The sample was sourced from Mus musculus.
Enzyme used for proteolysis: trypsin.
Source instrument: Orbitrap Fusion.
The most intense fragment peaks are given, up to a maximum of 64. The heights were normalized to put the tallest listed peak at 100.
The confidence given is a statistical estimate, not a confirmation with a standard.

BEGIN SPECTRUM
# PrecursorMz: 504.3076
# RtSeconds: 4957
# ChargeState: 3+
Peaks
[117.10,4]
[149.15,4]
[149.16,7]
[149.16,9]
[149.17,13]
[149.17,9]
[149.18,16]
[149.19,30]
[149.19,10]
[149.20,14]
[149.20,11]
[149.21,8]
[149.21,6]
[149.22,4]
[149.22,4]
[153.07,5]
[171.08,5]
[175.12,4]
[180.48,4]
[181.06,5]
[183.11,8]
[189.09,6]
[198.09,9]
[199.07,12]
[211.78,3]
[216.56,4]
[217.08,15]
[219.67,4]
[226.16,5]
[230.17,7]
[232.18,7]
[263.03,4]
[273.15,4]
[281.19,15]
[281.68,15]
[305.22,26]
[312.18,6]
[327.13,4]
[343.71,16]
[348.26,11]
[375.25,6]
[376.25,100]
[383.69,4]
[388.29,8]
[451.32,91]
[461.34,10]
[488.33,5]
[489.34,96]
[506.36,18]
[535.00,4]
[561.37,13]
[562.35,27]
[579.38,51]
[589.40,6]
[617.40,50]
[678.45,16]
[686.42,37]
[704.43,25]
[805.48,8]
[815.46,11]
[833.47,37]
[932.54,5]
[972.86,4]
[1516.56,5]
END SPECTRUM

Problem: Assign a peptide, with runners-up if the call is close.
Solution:
1. [TMTpro]-ALQSEVQK[TMTpro]	99%

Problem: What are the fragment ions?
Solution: int SE-CO at 189.09 | int SE-H2O at 199.07 | int SE at 217.08 | y1 2+ at 226.16 | y2-NH3 2+ at 281.68 | cleaved tag at 305.22 | a1 at 348.26 | b1 at 376.25 | y1 at 451.32 | a2 at 461.34 | b2 at 489.34 | y2-H2O at 561.37 | y2-NH3 at 562.35 | y2 at 579.38 | a3 at 589.40 | b3 at 617.40 | y3 at 678.45 | b4-H2O at 686.42 | b4 at 704.43 | a5 at 805.48 | b5-H2O at 815.46 | b5 at 833.47 | b6 at 932.54

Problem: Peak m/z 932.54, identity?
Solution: Peak m/z 932.54 -> b6: the first 6 residues (ALQSEV), charge 1+.

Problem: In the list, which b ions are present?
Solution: b1, b2, b3, b4, b5 and b6.